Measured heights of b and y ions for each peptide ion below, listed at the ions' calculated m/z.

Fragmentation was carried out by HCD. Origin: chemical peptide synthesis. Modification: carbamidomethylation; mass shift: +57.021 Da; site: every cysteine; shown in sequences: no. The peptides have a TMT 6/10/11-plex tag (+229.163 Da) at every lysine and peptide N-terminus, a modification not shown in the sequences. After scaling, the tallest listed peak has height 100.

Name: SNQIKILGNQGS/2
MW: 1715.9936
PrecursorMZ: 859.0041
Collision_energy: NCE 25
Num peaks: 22
291.130 4 y3
317.202 8 b1
405.173 4 y4
431.245 3 b2
462.194 7 y5
559.304 10 b3
571.869 33 b6++
575.278 15 y6
628.411 99 b7++
656.921 17 b8++
672.388 17 b4
688.362 7 y7
713.943 40 b9++
777.972 100 b10++
806.483 65 b11++
1029.646 10 b5
1045.620 12 y8
1142.730 11 b6
1158.704 3 y9
1255.814 9 b7
1312.835 4 b8
1400.806 4 y11

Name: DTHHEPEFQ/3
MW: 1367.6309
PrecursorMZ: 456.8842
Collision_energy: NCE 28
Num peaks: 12
147.076 39 y1
294.145 11 y2
345.197 5 b1
360.685 16 b4++
425.206 82 b5++
446.245 3 b2
473.733 13 b6++
538.254 100 b7++
583.304 21 b3
611.788 32 b8++
720.363 8 b4
849.405 33 b5

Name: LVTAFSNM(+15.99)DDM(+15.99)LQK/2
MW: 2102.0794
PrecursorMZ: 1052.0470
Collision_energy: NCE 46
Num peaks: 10
343.254 100 b1
376.276 33 y1
442.323 57 b2
504.334 16 y2
543.370 41 b3
614.407 31 b4
617.418 9 y3
761.476 11 b5
848.508 6 b6
962.551 4 b7

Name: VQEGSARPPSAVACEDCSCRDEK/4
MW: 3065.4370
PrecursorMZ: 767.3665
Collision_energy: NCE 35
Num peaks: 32
329.239 25 b1
376.276 20 y1
457.297 15 b2
479.269 50 b7++
505.318 25 y2
586.340 15 b3
592.273 100 y7++
619.838 5 b10++
620.345 25 y3
643.361 10 b4
649.787 15 y8++
655.357 15 b11++
703.978 25 y16+++
704.891 15 b12++
730.393 15 b5
740.409 20 b13++
801.430 15 b6
820.425 10 b14++
827.709 20 y20+++
829.842 15 y11++
854.716 10 b21+++
879.376 10 y12++
884.946 10 b15++
913.409 20 y22+++
914.895 10 y13++
942.460 70 b16++
957.531 5 b7
958.411 10 y14++
1006.937 25 y15++
1055.464 45 y16++
1183.540 5 y7
1369.610 5 y22++

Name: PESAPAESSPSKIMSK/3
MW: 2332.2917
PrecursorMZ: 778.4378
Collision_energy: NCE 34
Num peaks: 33
376.276 47 y1
456.266 73 b2
463.308 45 y2
532.849 7 y5++
543.298 89 b3
594.348 54 y3
614.335 100 b4
624.891 43 y7++
668.407 15 y8++
707.432 36 y4
711.387 9 b5
711.923 18 y9++
776.444 10 y10++
782.425 26 b6
811.963 5 y11++
813.941 25 b12++
860.489 52 y12++
870.483 12 b13++
896.008 11 y13++
911.467 28 b7
936.003 7 b14++
939.524 10 y14++
979.519 4 b15++
998.499 17 b8
1004.045 4 y15++
1064.690 6 y5
1085.531 18 b9
1151.722 7 y6
1248.775 24 y7
1335.807 8 y8
1422.839 9 y9
1551.882 4 y10
1719.972 11 y12

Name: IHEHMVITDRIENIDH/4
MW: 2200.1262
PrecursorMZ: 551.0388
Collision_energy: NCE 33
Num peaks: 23
156.077 100 y1
240.660 2 b2++
271.104 16 y2
305.182 6 b3++
343.254 15 b1
373.711 74 b4++
439.231 24 b5++
448.733 7 y7++
480.313 25 b2
488.765 15 b6++
498.231 4 y4
531.600 9 y13+++
545.307 10 b7++
556.770 3 y9++
568.642 4 b12+++
606.656 8 b13+++
609.356 33 b3
662.846 18 y11++
682.693 9 b15+++
728.367 11 y12++
746.415 10 b4
909.480 7 b13++
1112.533 3 y9

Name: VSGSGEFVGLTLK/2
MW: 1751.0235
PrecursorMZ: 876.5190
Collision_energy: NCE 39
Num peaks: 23
329.239 78 b1
376.276 100 y1
416.271 32 b2
473.292 16 b3
489.360 39 y2
560.324 17 b4
590.407 40 y3
617.346 13 b5
703.492 10 y4
746.388 52 b6
760.513 44 y5
859.581 14 y6
893.457 38 b7
992.525 19 b8
1006.650 9 y7
1049.547 19 b9
1162.631 9 b10
1192.714 2 y9
1263.678 5 b11
1279.746 2 y10
1336.767 2 y11
1376.762 1 b12
1423.799 4 y12

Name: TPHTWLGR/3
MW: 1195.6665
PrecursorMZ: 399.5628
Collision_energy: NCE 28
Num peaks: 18
175.119 17 y1
232.140 24 y2
266.156 3 y4++
283.168 100 b3++
316.679 8 y5++
331.218 81 b1
333.692 53 b4++
345.224 93 y3
426.732 7 b5++
428.271 16 b2
433.735 8 y7++
483.274 1 b6++
511.785 5 b7++
531.304 93 y4
565.330 31 b3
632.352 83 y5
666.377 5 b4
769.410 3 y6

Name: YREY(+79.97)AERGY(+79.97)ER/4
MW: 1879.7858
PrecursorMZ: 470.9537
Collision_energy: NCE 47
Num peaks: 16
175.119 100 y1
275.171 29 b2++
304.162 27 y2
339.692 49 b3++
380.661 19 y5++
393.234 46 b1
426.534 15 b7+++
445.182 7 y6++
445.541 3 b8+++
461.207 49 b4++
480.700 26 y7++
496.726 13 b5++
547.191 14 y3
561.247 19 b6++
602.215 4 y8++
604.213 86 y4

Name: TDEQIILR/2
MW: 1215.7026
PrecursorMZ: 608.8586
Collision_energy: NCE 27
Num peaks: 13
175.119 100 y1
288.203 8 y2
331.218 13 b1
401.287 5 y3
446.245 39 b2
514.371 3 y4
575.287 12 b3
642.430 9 y5
703.346 12 b4
771.472 19 y6
816.430 17 b5
886.499 4 y7
929.514 11 b6

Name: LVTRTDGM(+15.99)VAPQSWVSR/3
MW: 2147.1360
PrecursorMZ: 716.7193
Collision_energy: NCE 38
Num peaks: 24
175.119 100 y1
262.151 62 y2
343.254 44 b1
350.239 15 b4++
361.219 14 y3
400.763 6 b5++
430.225 7 y7++
442.323 51 b2
458.277 89 b6++
486.787 16 b7++
543.370 30 b3
547.299 22 y4
560.305 14 b8++
609.839 10 b9++
617.306 5 y11++
634.331 35 y5
645.358 14 b10++
762.389 22 y6
801.430 4 b13++
859.442 95 y7
915.546 15 b6
930.479 48 y8
972.568 7 b7
1029.548 29 y9

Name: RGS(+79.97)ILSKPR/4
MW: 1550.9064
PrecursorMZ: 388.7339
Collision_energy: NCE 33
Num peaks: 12
136.589 1 y2++
175.119 21 y1
193.639 12 b1++
222.150 16 b2++
272.172 11 y2
305.649 13 b3++
315.218 5 y3++
358.734 95 y4++
386.271 9 b1
415.276 100 y5++
443.293 10 b2
471.819 35 y6++